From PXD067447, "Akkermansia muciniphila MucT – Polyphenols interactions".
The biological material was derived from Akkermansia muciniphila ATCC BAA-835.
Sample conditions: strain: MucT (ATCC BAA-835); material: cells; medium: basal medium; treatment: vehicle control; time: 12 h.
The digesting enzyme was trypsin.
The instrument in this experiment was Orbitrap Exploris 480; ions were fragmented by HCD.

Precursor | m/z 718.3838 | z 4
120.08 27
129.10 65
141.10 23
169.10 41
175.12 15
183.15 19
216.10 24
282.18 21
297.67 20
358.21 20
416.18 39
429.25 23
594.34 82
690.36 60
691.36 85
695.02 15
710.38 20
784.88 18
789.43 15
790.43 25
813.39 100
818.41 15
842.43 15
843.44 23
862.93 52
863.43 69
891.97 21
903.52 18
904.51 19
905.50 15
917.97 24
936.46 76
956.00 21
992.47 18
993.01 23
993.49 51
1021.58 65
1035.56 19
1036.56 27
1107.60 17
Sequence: ILVEKYEGKVPC(pam)DFAALESLPGVGHK
How sure: 30%
Observed mass: 2869.506 Da
Annotated peaks:
y6 594.34
y1-H2O 129.10
imm F 120.08
b16++ 917.97
y6++ 297.67
y11 1107.60